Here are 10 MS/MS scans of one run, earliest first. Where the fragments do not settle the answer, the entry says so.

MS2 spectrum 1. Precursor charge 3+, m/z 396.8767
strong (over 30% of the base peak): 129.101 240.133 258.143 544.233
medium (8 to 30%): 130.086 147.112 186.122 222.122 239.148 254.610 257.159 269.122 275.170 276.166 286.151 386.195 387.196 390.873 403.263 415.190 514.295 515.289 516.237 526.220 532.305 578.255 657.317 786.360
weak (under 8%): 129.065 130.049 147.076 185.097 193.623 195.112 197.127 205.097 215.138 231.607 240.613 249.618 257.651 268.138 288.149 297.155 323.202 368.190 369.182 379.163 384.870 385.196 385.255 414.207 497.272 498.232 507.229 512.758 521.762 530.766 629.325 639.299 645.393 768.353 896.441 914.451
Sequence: EREEIEKQK (90%)
Elemental formula: C49H85N15O19
Calculated monoisotopic mass: 1187.6146 Da
Intensity explained: 70%
Labelled peaks: 129.101 [y1-H2O], 130.086 [y1-NH3], 147.112 [y1], 193.623 [y3-NH3^2], 257.159 [y2-H2O], 257.651 [y4-H2O^2], 258.143 [y2-NH3], 268.138 [b2-H2O], 269.122 [b2-NH3], 275.170 [y2], 286.151 [b2], 323.202 [y5^2], 385.255 [y3-H2O], 387.196 [a3], 390.873 [precursor-H2O^3], 403.263 [y3], 415.190 [b3], 512.758 [b8-H2O^2], 514.295 [y4-H2O], 515.289 [y4-NH3], 516.237 [a4], 521.762 [b8^2], 526.220 [b4-H2O], 532.305 [y4], 544.233 [b4], 629.325 [a5], 639.299 [b5-H2O], 645.393 [y5], 657.317 [b5], 768.353 [b6-H2O], 786.360 [b6], 896.441 [b7-H2O], 914.451 [b7]

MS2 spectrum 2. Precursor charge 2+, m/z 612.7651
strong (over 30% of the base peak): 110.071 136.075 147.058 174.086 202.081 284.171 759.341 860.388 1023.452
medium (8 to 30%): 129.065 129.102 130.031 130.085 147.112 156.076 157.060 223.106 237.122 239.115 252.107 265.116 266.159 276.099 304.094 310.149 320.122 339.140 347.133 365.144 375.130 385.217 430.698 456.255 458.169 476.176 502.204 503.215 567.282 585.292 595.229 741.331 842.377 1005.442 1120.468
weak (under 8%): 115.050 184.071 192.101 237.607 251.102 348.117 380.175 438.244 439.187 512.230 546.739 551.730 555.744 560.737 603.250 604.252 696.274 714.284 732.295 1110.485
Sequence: NSYTC[+71.0371]EATHK (90%)
Labelled peaks: 110.071 [immonium H], 129.102 [y1-H2O], 130.085 [y1-NH3], 136.075 [immonium Y], 147.112 [y1], 174.086 [a2], 184.071 [b2-H2O], 202.081 [b2], 223.106 [int. SY-CO], 237.122 [int. YT-CO], 251.102 [int. SY], 265.116 [int. YT], 266.159 [y2-H2O], 276.099 [int. TC[+71.0371]], 284.171 [y2], 304.094 [int. C[+71.0371]E], 310.149 [int. ATH], 347.133 [b3-H2O], 348.117 [b3-NH3], 365.144 [b3], 375.130 [int. C[+71.0371]EA], 380.175 [y6^2], 385.217 [y3], 430.698 [y7^2], 438.244 [y4-H2O], 456.255 [y4], 476.176 [int. TC[+71.0371]EA], 512.230 [y8^2], 546.739 [y9-H2O^2], 555.744 [y9^2], 567.282 [y5-H2O], 585.292 [y5], 604.252 [precursor-NH3^2], 741.331 [y6-H2O], 759.341 [y6], 842.377 [y7-H2O], 860.388 [y7], 1005.442 [y8-H2O], 1023.452 [y8], 1110.485 [y9]

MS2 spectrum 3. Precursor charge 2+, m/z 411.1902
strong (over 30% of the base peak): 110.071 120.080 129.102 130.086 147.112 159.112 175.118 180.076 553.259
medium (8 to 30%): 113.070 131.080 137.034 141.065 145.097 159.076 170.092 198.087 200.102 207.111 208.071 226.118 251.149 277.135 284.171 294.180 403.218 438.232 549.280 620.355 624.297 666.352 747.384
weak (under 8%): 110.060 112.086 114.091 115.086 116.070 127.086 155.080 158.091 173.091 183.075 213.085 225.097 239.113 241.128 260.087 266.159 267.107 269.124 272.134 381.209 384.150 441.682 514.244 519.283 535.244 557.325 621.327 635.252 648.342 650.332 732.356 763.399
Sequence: GTGAN(-nh3)GSFK (75%)
Labelled peaks: 120.080 [immonium F], 129.102 [y1-H2O], 130.086 [y1-NH3], 131.080 [a2], 141.065 [b2-H2O], 147.112 [y1], 159.076 [b2], 198.087 [b3-H2O], 269.124 [b4-H2O], 294.180 [y2], 381.209 [y3], 384.150 [b5], 438.232 [y4], 535.244 [y5]

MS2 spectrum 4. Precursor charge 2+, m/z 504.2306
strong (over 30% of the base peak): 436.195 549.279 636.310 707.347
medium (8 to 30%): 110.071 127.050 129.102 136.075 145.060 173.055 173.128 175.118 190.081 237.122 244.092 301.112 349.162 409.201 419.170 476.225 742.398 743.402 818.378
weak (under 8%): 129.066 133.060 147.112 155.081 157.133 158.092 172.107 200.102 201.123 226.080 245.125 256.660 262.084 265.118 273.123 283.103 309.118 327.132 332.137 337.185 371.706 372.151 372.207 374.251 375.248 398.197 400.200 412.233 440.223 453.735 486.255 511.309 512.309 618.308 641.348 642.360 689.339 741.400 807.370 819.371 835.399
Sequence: GDQASISC[+71.0371]R (90%)
Labelled peaks: 145.060 [a2], 158.092 [y1-NH3], 172.107 [int. QA-CO], 173.055 [b2], 173.128 [int. SI-CO], 175.118 [y1], 200.102 [int. QA], 201.123 [int. SI], 244.092 [int. DQ], 262.084 [int. SC[+71.0371]], 283.103 [b3-H2O], 301.112 [b3], 332.137 [y2-NH3], 349.162 [y2], 372.151 [b4], 409.201 [y7-H2O^2], 419.170 [y3-NH3], 436.195 [y3], 549.279 [y4], 636.310 [y5], 689.339 [y6-H2O], 707.347 [y6], 818.378 [y7-NH3], 835.399 [y7]

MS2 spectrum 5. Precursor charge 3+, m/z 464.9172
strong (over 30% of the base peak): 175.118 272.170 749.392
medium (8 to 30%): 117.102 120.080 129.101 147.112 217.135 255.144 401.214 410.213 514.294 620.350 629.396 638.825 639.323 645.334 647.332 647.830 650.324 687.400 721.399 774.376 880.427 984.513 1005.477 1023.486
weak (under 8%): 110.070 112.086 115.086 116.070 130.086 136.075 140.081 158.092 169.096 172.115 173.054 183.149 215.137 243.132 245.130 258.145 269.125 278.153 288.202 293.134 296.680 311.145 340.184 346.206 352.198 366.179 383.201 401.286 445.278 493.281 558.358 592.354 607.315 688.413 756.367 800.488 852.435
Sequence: unassigned

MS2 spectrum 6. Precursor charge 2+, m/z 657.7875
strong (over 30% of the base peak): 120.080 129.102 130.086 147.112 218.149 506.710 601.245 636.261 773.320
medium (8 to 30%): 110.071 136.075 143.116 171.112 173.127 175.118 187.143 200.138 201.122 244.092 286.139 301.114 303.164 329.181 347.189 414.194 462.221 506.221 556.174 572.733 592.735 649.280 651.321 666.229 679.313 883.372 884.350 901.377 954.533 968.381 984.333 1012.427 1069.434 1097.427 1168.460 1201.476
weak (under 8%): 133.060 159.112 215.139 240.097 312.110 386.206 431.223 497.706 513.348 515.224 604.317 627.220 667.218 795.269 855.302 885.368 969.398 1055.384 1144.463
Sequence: LGDQQHC[+71.0371]DEAK (90%)
Labelled peaks: 110.071 [immonium H], 129.102 [y1-H2O], 130.086 [y1-NH3], 143.116 [a2], 147.112 [y1], 171.112 [b2], 200.138 [y2-H2O], 201.122 [y2-NH3], 218.149 [y2], 244.092 [int. DQ], 286.139 [b3], 301.114 [int. GDQ], 312.110 [int. HC[+71.0371]], 329.181 [y3-H2O], 347.189 [y3], 414.194 [b4], 462.221 [y4], 506.221 [y8-H2O^2], 506.710 [y8-NH3^2], 515.224 [y8^2], 572.733 [y9^2], 592.735 [y10-NH3^2], 601.245 [y10^2], 636.261 [y5], 649.280 [precursor-NH3^2], 651.321 [a6], 679.313 [b6], 773.320 [y6], 883.372 [y7-H2O], 884.350 [y7-NH3], 901.377 [y7], 968.381 [b8], 1069.434 [a9], 1097.427 [b9], 1144.463 [y9], 1168.460 [b10], 1201.476 [y10]

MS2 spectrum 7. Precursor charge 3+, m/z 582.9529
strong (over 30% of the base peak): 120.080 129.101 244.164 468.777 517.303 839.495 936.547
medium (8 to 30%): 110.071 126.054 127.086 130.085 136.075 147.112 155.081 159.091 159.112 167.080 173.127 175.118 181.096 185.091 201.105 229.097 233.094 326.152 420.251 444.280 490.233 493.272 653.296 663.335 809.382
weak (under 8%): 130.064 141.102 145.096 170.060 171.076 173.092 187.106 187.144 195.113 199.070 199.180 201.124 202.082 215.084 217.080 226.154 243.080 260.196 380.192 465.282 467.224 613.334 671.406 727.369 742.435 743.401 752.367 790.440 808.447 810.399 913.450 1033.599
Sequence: EMESIWNLQKQDPK with an M+1 precursor (60%)
Labelled peaks: 129.101 [y1-H2O], 130.085 [y1-NH3], 147.112 [y1], 159.091 [immonium W], 226.154 [y2-H2O], 233.094 [a2], 243.080 [b2-H2O], 244.164 [y2], 743.401 [y6]

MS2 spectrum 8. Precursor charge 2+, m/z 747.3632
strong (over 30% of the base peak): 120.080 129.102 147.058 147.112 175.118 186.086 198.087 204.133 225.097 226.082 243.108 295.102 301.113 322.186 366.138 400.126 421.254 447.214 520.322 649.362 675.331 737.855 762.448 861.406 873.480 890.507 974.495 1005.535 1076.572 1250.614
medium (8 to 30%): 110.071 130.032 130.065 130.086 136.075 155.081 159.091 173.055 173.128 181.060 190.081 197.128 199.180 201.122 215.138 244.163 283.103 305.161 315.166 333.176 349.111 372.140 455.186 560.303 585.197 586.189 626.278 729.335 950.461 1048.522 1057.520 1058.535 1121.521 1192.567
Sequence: QNC[+71.0371]ADQIEVVFR with an M+1 precursor (90%)
Labelled peaks: 120.080 [immonium F], 175.118 [y1], 225.097 [b2-H2O], 226.082 [b2-NH3], 243.108 [b2], 305.161 [y2-NH3], 322.186 [y2], 400.126 [b3-NH3], 421.254 [y3], 520.322 [y4], 586.189 [b5-NH3], 649.362 [y5], 737.855 [precursor-H2O^2], 762.448 [y6], 873.480 [y7-NH3], 890.507 [y7], 1005.535 [y8], 1076.572 [y9], 1250.614 [y10]

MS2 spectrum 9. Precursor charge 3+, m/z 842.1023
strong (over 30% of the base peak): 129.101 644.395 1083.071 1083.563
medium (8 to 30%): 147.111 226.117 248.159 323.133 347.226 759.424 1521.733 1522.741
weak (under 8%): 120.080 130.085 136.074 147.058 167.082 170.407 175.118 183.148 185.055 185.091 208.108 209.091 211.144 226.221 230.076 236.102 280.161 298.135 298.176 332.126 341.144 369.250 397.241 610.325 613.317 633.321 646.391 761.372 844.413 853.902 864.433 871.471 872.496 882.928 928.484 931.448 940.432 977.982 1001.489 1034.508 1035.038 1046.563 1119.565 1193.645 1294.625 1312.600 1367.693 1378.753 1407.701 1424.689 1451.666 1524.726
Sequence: DNKPLVERFETFC[+71.0371]LDPSLVTK with an M+2 precursor (90%)
Labelled peaks: 120.080 [immonium F], 129.101 [y1-H2O], 130.085 [y1-NH3], 147.111 [y1], 230.076 [b2], 248.159 [y2], 298.176 [int. PSL], 341.144 [b3-NH3], 347.226 [y3], 397.241 [int. PSLV], 644.395 [y6], 759.424 [y7], 872.496 [y8], 928.484 [y15^2], 931.448 [b15-NH3^2], 977.982 [y16^2], 1046.563 [y9], 1083.071 [y18^2], 1083.563 [y18^2 isotope], 1193.645 [y10]

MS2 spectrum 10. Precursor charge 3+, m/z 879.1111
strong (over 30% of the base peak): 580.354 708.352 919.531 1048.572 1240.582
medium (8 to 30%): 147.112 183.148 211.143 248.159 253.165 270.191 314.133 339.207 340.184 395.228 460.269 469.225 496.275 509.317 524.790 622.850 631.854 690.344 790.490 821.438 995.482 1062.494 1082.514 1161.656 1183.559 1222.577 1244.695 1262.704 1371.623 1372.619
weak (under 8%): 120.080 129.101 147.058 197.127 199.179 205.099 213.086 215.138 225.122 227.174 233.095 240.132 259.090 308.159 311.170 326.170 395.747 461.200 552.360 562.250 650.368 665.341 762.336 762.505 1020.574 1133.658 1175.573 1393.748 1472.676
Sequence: LRPAAAPLEELTMGTSC[+71.0371]LPDTFTK with an M+2 precursor (90%)
Labelled peaks: 120.080 [immonium F], 129.101 [y1-H2O], 147.112 [y1], 183.148 [int. PL-CO], 197.127 [int. LT-H2O], 205.099 [int. TM-CO], 211.143 [int. PL], 213.086 [int. PD], 215.138 [int. LT], 233.095 [int. TM], 240.132 [int. PAA], 248.159 [y2], 253.165 [b2-NH3], 259.090 [int. EE], 270.191 [b2], 311.170 [int. PAAA], 314.133 [int. PDT], 326.170 [int. LPD], 339.207 [b7^2], 340.184 [int. PLE], 395.228 [y3], 395.747 [b8^2], 460.269 [b9^2], 461.200 [int. PDTF], 469.225 [int. PLEE], 496.275 [y4], 509.317 [b5], 524.790 [b10^2], 552.360 [a6], 562.250 [int. PDTFT], 580.354 [b6], 622.850 [b12-H2O^2], 631.854 [b12^2], 690.344 [y6-H2O], 708.352 [y6], 790.490 [b8], 821.438 [y7], 919.531 [b9], 995.482 [y8], 1020.574 [a10], 1048.572 [b10], 1082.514 [y9], 1133.658 [a11], 1161.656 [b11], 1183.559 [y10], 1222.577 [y11-H2O], 1240.582 [y11], 1244.695 [b12-H2O], 1262.704 [b12], 1371.623 [y12], 1372.619 [y12 isotope], 1393.748 [b13], 1472.676 [y13]

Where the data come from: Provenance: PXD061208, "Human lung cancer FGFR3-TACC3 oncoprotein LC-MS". The sample is from Homo sapiens. The study looks for interaction partners that may mediate oncogenesis driven by the FGFR3-TACC3 fusion in lung cancer. FLAG immunoprecipitates from A549 cells expressing FGFR3 or one of two FGFR3-TACC3 fusion variants (FTS, FTL) were analysed by label-free quantitative proteomics. The sample: strain: A549; material: cell lysate immunoprecipitate; extract: anti-FLAG immunoprecipitation. The peptides result from digestion with trypsin. The fragmentation method was HCD, and the measurements were made on Orbitrap Exploris 480.